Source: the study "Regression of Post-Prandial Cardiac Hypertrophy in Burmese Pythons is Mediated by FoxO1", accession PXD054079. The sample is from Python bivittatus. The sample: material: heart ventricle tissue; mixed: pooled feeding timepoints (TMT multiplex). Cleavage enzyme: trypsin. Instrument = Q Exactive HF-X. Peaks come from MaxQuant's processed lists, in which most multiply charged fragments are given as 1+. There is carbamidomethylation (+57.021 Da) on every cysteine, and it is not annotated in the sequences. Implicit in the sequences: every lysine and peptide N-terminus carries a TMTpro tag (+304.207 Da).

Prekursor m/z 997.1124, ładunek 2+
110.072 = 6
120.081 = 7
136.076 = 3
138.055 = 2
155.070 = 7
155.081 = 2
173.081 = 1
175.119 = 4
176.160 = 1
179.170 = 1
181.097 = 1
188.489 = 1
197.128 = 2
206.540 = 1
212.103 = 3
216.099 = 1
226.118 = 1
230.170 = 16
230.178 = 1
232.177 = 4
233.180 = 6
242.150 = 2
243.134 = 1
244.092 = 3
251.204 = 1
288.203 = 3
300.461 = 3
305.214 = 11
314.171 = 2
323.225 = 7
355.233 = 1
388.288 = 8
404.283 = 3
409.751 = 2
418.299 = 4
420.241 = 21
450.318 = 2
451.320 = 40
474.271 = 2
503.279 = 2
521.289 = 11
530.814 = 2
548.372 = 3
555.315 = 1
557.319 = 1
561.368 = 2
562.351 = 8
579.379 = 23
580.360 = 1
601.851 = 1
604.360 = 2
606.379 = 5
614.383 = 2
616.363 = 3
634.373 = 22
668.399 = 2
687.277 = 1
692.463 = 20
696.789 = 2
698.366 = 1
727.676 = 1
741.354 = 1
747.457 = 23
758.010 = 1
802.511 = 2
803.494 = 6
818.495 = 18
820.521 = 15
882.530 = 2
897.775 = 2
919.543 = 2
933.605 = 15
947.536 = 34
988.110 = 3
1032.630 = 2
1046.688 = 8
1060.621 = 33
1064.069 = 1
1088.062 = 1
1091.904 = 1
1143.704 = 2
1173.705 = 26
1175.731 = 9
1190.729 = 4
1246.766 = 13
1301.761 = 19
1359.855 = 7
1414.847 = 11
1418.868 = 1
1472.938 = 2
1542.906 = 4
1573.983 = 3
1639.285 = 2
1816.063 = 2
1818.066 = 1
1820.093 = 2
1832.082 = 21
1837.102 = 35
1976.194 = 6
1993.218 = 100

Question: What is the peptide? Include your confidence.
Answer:
1. DTILAELLQIQK (99%)

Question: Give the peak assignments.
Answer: 451.320 y1, 579.379 y2, 692.463 y3, 820.521 y4, 933.605 y5, 1046.688 y6, 1175.731 y7, 1246.766 y8, 1359.855 y9, 1472.938 y10, 1573.983 y11, 420.241 b1, 521.289 b2, 634.373 b3, 747.457 b4, 818.495 b5, 947.536 b6, 1060.621 b7, 1173.705 b8, 1301.761 b9, 1414.847 b10, 1542.906 b11, 561.368 y2-H2O, 562.351 y2-NH3, 802.511 y4-H2O, 803.494 y4-NH3, 503.279 b2-H2O, 616.363 b3-H2O, 606.379 a3, 919.543 a6, 1032.630 a7, 988.110 precursor-H2O 2+, 1993.218 precursor, 242.150 LQ internal, 243.134 EL internal, 314.171 LAE internal, 355.233 LLQ internal, 305.214 cleaved tag

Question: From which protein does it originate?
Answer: DNA helicase (ATRX, A0A9F2KW69), residues 2104 to 2115.

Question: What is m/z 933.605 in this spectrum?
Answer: Identity of m/z 933.605: y5 - the last 5 residues (LQIQK), charge 1+.

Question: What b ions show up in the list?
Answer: b1, b2, b3, b4, b5, b6, b7, b8, b9, b10 and b11.